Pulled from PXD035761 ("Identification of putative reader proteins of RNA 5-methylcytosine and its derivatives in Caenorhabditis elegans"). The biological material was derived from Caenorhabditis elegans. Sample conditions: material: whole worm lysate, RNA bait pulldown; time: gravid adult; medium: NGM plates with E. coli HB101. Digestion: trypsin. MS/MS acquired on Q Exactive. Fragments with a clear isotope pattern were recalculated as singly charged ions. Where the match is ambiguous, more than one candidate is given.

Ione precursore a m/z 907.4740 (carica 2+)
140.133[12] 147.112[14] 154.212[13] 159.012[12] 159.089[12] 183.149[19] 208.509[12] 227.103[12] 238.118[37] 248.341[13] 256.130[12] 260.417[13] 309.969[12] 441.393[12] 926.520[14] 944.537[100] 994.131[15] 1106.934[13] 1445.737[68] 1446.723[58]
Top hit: GTPLPEGSMPPFLTIEK
Confidence in the match: highly likely, 90%
Runners-up: none in contention
Formula: C83H132N18O25S | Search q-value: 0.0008 | Measured neutral mass: 1812.933 Da
Assignments:
140.133[12](none) 147.112[14](y1) 154.212[13](none) 159.012[12](none) 159.089[12](none) 183.149[19](none) 208.509[12](none) 227.103[12](int. PE) 238.118[37](b3-H2O) 248.341[13](none) 256.130[12](b3) 260.417[13](none) 309.969[12](none) 441.393[12](none) 926.520[14](y8-H2O) 944.537[100](y8) 994.131[15](none) 1106.934[13](none) 1445.737[68](y13) 1446.723[58](none)